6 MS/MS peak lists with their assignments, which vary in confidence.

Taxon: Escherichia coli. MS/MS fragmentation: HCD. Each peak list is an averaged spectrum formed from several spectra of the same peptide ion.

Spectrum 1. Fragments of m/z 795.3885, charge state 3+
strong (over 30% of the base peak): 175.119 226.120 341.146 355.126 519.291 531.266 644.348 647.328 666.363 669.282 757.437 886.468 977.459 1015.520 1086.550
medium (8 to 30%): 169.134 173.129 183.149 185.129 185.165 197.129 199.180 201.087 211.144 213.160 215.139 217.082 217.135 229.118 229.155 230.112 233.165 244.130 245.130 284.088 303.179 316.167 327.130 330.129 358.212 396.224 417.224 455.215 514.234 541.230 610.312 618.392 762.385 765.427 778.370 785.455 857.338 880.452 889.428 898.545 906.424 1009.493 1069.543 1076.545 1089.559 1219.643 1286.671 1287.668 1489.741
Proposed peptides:
1) GAPQDAEQMGISLAEELLNNGAR	70%
2) GAPQN[+0.9840]AEQMGISLAEELLNNGAR	20%
Assigned peaks, assuming the first: 644.348 = y6+; 531.266 = y5+; 1086.550 = y10+; 757.437 = y7+; 1015.520 = y9+; 226.120 = b3+; 175.119 = y1+; 886.468 = y8+; 669.282 = b7+; 341.146 = int. PQD; 541.230 = int. PQDAE; 417.224 = y4+; 1287.668 = y12+ isotope; 303.179 = y3+; 1286.671 = y12+; 1069.543 = y10-NH3+; 330.129 = int. AEE; 514.234 = y5-NH3+

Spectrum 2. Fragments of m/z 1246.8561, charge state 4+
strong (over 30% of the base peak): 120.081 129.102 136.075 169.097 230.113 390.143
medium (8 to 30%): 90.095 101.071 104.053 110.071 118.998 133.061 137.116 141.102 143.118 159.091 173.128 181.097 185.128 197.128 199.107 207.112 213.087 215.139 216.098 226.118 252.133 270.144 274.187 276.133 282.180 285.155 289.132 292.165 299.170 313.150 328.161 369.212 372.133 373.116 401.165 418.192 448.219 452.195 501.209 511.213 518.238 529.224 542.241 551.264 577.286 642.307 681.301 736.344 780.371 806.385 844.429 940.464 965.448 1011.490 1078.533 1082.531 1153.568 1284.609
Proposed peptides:
1) GAANDLRNQAAAMGGNVIYGISSPSQGMLSSFVPTDSQIIGQVYKC[+57.0215]PN	90%
Calculated monoisotopic mass: 4983.3954 Da; Order not fixed by the main ion series: G1-Q9, G14-V17, I18-I39, G41-Q42
Assigned peaks: 230.113 = y2+; 120.081 = imm(F); 390.143 = y3+; 136.075 = imm(Y); 529.224 = int. PTDSQ; 806.385 = b17++; 101.071 = a2+; 518.238 = y4+; 642.307 = int. PTDSQI; 681.301 = y5+; 1153.568 = b12+; 1082.531 = b11+; 292.165 = int. YK; 213.087 = y2-NH3+; 452.195 = int. YKC[+57.0215]; 199.107 = int. PT; 285.155 = int. GQV; 965.448 = y8+; 313.150 = int. PSQ; 1011.490 = b10+; 216.098 = int. SQ; 299.170 = int. IGQ; 133.061 = y1+; 940.464 = b9+; 289.132 = int. KC[+57.0215]; 328.161 = int. GGNV; 551.264 = int. VYKC[+57.0215]; 501.209 = y4-NH3+; 197.128 = int. VP; 104.053 = imm(M); 1284.609 = b13+; 181.097 = int. PT-H2O; 780.371 = y6+; 373.116 = y3-NH3+; 448.219 = int. GQVY; 372.133 = y3-H2O+; 577.286 = b12++; 1078.533 = y9+; 401.165 = int. PTDS

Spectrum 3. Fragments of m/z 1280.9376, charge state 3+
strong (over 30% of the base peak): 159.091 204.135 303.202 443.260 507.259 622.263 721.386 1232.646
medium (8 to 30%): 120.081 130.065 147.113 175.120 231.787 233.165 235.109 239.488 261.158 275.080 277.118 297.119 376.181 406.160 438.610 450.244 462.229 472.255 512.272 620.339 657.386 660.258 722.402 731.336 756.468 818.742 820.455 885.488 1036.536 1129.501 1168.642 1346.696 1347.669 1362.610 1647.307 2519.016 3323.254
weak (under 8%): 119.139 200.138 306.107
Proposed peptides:
1) FSLNC[+57.0215]PEANLSEWEQVIFEEAN[+0.9840]PVSEVTIGM[+15.9949]VGK	45%
2) FSLNC[+57.0215]PEAN[+0.9840]LSEWEQVIFEEANPVSEVTIGM[+15.9949]VGK	45%
These differ only in where the modification sits.
Assigned peaks, assuming the first: 507.259 = y5+; 204.135 = y2+; 1232.646 = y12+; 721.386 = y7+; 443.260 = y5-CH4SO+; 303.202 = y3+; 622.263 = b5+; 159.091 = imm(W); 820.455 = y8+; 1036.536 = y10+; 120.081 = imm(F); 277.118 = int. FE; 1362.610 = b12+; 406.160 = int. FEE; 657.386 = y7-CH4SO+; 462.229 = b4+; 275.080 = int. NC[+57.0215]; 512.272 = int. PVSEV; 1168.642 = y12-CH4SO+; 233.165 = int. IF-CO; 620.339 = y6+; 1347.669 = y13+; 147.113 = y1+; 1129.501 = b10-NH3+; 450.244 = y4+; 235.109 = b2+; 722.402 = y7+ isotope; 261.158 = int. IF; 756.468 = y8-CH4SO+

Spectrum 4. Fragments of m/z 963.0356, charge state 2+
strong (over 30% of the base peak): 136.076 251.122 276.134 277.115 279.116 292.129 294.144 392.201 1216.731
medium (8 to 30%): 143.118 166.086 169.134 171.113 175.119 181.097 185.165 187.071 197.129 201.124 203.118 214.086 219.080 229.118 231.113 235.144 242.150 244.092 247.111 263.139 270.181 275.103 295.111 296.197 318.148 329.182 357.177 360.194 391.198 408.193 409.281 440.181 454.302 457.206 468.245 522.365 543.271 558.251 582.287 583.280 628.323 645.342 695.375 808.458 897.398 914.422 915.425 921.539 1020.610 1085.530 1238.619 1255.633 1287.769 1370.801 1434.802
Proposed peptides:
1) FMLVM[+15.9949]APVVLLINGYTK	99%
Calculated monoisotopic mass: 1924.0566 Da; Order not fixed by the main ion series: F1-M2, P7-V8, G14-K17
Assigned peaks: 279.116 = b2+; 136.076 = imm(Y); 1216.731 = y11+; 392.201 = b3+; 251.122 = a2+; 582.287 = y5+; 1287.769 = y12+; 360.194 = int. LVM[+15.9949]; 522.365 = int. PVVLL; 695.375 = y6+; 921.539 = y8+; 808.458 = y7+; 409.281 = int. PVVL; 1370.801 = y13-CH4SO+; 1434.802 = y13+; 296.197 = int. PVV; 583.280 = y5+ isotope; 468.245 = y4+; 645.342 = b6-CH4SO+; 1020.610 = y9+; 318.148 = int. VM[+15.9949]A; 454.302 = int. LLIN

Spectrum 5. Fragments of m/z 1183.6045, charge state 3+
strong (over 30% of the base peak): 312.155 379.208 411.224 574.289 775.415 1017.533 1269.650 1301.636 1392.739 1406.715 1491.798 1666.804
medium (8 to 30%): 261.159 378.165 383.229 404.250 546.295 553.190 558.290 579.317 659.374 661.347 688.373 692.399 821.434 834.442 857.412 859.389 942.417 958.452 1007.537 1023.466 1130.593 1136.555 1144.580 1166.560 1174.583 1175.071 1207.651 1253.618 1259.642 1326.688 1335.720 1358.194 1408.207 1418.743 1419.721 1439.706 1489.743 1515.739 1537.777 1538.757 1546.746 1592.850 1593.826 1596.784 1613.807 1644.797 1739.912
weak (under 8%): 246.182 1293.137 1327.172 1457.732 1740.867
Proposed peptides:
1) FIPVDVYIPGC[+57.0215]PPRPEAYMQALM[+15.9949]LLQESIGK	55%
2) FIPVDVYIPGC[+57.0215]PPRPEAYM[+15.9949]QALMLLQESIGK	35%
These differ only in where the modification sits.
Assigned peaks, assuming the first: 1301.636 = y23++; 312.155 = int. PVD; 574.289 = int. PVDVY; 1269.650 = y23-CH4SO++; 1017.533 = y9-NH3+; 379.208 = y7-NH3++; 411.224 = int. PVDV; 1537.777 = y27-H2O++; 1439.706 = y25++; 1358.194 = y24++; 1144.580 = y20++; 834.442 = b7+; 1546.746 = y27++; 378.165 = int. DVY; 261.159 = b2+; 404.250 = y4+; 1130.593 = y10-NH3+; 661.347 = y6+; 1644.797 = y29++; 1593.826 = b14-H2O+; 1293.137 = y23-NH3++

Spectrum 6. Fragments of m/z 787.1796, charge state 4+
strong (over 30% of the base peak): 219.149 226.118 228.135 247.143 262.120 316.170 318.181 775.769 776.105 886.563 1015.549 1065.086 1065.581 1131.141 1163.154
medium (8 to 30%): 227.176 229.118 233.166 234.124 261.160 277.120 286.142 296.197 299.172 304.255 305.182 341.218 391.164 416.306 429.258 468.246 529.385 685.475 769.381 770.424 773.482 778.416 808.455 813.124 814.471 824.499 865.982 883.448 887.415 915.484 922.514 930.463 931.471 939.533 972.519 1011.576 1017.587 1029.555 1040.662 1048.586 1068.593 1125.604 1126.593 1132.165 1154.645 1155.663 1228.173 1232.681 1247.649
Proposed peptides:
1) FVAINFEPVVGEILEKIDDGQM[+15.9949]GVILKR	90%
Calculated monoisotopic mass: 3144.6893 Da; Order not fixed by the main ion series: F1-V2, I4-E7, P8-V10, G11-E12, L14-I17, G20-M22, G23-V24, L26-R28
Assigned peaks: 219.149 = a2+; 318.181 = b3+; 1163.154 = y21++; 247.143 = b2+; 1015.549 = y18++; 776.105 = y21+++ isotope; 1065.581 = b19++ isotope; 1131.141 = y21-CH4SO++; 1065.086 = b19++; 775.769 = y21+++; 1017.587 = y9+; 391.164 = int. NFE; 299.172 = int. AIN; 865.982 = y15++; 685.475 = y6+; 1154.645 = y21-NH3++; 922.514 = y16++; 296.197 = int. PVV; 1247.649 = y11+; 416.306 = y3+; 286.142 = int. VGE; 529.385 = y4+